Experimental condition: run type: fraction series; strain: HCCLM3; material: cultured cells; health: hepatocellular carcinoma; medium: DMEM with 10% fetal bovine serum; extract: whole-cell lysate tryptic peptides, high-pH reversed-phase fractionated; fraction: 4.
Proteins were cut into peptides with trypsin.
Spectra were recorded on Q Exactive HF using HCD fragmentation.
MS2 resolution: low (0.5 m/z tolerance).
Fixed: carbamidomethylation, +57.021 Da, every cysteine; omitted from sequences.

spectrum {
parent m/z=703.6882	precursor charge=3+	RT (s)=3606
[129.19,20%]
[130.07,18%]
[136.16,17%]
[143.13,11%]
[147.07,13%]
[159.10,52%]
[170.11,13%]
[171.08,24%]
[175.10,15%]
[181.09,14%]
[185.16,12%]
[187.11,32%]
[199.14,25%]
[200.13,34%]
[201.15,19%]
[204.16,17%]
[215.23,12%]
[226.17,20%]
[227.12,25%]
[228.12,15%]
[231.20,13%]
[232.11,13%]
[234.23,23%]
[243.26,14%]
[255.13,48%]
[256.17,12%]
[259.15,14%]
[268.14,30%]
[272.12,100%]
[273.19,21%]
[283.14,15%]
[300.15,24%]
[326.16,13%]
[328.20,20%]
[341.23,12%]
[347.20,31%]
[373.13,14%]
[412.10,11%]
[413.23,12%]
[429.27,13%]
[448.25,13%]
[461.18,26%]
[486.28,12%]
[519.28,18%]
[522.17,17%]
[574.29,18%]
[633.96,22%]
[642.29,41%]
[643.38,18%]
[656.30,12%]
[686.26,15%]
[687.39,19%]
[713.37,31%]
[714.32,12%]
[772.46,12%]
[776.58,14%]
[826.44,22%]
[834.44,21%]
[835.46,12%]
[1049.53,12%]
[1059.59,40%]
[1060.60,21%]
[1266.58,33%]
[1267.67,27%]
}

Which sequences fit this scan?
WIEEPTSPDDILGHATISK (prob. 0.99)

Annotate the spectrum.
147.07 → y1
159.10 → immonium W
234.23 → y2
272.12 → a2
300.15 → b2
347.20 → y3
429.27 → b3
448.25 → y4
519.28 → y5
633.96 → y12++
642.29 → b11++
656.30 → y6
713.37 → y7
714.32 → y7 M+1
776.58 → y15++
826.44 → y8
1266.58 → y12
1267.67 → y12 M+1

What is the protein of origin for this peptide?
Mitochondrial enolase superfamily member 1 (ENOSF1, Q7L5Y1), residues 274 to 292.

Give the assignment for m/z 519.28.
m/z: 519.28 | Ion: y5 | Description: the last 5 residues (ATISK), charge 1+

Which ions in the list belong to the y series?
y1, y2, y3, y4, y5, y6, y7, y8, y12 and y15.